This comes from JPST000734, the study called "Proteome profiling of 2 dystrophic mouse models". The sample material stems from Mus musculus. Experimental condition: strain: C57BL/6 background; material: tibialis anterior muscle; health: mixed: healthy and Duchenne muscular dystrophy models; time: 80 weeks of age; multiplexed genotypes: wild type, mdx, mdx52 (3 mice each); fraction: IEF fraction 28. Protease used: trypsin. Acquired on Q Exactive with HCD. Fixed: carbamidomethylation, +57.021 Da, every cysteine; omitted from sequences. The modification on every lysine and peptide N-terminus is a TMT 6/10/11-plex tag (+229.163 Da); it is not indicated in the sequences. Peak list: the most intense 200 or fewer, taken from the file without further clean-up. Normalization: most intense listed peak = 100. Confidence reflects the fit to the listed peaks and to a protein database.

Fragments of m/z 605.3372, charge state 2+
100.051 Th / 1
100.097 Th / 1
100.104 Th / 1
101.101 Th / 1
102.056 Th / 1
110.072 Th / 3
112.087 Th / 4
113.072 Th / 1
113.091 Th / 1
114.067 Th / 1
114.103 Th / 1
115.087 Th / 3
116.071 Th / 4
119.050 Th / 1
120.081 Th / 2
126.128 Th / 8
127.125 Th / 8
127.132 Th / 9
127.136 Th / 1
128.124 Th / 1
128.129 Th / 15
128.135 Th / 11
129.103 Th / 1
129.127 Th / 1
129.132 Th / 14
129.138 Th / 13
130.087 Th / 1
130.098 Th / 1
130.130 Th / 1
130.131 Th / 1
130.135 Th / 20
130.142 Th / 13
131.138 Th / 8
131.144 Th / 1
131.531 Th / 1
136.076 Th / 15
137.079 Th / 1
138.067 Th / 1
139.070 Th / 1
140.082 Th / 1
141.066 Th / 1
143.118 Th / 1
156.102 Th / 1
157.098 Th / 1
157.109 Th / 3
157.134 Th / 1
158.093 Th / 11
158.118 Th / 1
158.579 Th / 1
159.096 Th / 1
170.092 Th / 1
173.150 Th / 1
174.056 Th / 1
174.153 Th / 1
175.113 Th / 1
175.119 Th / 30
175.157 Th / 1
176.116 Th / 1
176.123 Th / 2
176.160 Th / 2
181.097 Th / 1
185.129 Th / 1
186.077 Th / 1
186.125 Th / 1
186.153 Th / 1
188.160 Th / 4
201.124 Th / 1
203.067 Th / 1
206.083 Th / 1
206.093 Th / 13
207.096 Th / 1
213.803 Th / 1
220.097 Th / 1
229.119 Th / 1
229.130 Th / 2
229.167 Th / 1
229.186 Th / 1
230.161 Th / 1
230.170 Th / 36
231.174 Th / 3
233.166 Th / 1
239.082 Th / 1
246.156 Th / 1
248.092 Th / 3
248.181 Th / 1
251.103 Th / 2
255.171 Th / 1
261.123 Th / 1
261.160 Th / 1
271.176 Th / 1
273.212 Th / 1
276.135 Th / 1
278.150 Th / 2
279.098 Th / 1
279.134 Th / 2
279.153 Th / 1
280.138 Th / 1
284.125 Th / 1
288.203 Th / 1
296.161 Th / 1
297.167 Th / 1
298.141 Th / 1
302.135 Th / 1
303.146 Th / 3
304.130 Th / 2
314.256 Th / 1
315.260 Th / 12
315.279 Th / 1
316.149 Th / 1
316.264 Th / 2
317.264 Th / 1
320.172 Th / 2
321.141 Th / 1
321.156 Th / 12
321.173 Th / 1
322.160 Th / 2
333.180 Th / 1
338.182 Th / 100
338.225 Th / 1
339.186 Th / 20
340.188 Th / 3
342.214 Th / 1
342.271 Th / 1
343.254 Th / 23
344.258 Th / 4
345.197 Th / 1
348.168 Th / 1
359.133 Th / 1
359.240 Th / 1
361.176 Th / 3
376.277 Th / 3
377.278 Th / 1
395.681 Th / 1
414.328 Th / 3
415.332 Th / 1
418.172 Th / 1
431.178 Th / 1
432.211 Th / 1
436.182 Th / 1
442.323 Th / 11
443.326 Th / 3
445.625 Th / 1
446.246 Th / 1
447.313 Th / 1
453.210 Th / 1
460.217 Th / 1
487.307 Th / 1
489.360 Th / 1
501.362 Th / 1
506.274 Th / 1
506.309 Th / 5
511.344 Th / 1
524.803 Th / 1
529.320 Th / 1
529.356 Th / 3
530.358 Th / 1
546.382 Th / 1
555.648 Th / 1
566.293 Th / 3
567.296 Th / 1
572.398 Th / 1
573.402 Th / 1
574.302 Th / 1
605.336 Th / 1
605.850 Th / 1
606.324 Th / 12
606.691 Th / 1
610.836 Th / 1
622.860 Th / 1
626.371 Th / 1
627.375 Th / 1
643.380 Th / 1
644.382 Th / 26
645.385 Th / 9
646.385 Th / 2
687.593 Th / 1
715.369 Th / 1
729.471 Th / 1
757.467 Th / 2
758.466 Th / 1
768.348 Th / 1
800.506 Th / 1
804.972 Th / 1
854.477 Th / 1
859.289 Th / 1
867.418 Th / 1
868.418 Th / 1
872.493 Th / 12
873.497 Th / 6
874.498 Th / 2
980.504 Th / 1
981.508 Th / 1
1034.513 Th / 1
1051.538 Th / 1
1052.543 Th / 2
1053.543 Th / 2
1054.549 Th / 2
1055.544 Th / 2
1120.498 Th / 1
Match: LVSDIDYR
Chance of being right: 99%
Competing matches: none
Modified residues: only the fixed ones | Mass error: -0.5 ppm | Share of listed intensity explained: 81% | Bonds covered: 7 of 7 | Source protein: Nebulin (Neb, A0A571BF58) | Protein's organism: Mus musculus | Measured neutral mass: 1208.660 Da | Cleavage: one end was not made by the enzyme | Stretches of unproven order: none
Peak annotations:
mz,ion
112.09,R-NH3 immonium
113.09,R-NH3 immonium+i
126.13,reporter ion
127.13,reporter ion
127.13,reporter ion
127.14,reporter ion
128.12,reporter ion
128.13,reporter ion
128.14,reporter ion
129.13,reporter ion
129.13,reporter ion
129.14,reporter ion
130.13,reporter ion
130.13,reporter ion
130.14,reporter ion
130.14,reporter ion
131.14,reporter ion
131.14,reporter ion
136.08,Y immonium
137.08,Y immonium+i
157.11,y1-H2O
158.09,y1-NH3
159.10,y1-NH3+i
175.12,y1
176.12,y1+i
201.12,internal-DI-CO
203.07,internal-SD
229.12,internal-DI
230.17,whole tag
231.17,whole tag+i
251.10,internal-DY-CO
279.10,internal-DY
284.13,internal-VSD-H2O
298.14,internal-SDI-H2O
302.14,internal-VSD
315.26,a1
316.15,internal-SDI
316.26,a1+i
317.26,a1+2i
320.17,y2-H2O
321.16,y2-NH3
321.17,y2-H2O+i
322.16,y2-NH3+i
338.18,y2
339.19,y2+i
340.19,y2+2i
343.25,b1
344.26,b1+i
414.33,a2
415.33,a2+i
431.18,internal-SDID
436.18,y3-NH3
442.32,b2
443.33,b2+i
453.21,y3
501.36,a3
511.34,b3-H2O
529.36,b3
530.36,b3+i
566.29,y4
567.30,y4+i
605.34,p^2
626.37,b4-H2O
627.38,b4-H2O+i
644.38,b4
645.39,b4+i
646.39,b4+2i
729.47,a5
757.47,b5
758.47,b5+i
768.35,y6
854.48,b6-H2O
867.42,y7
868.42,y7+i
872.49,b6
873.50,b6+i
874.50,b6+2i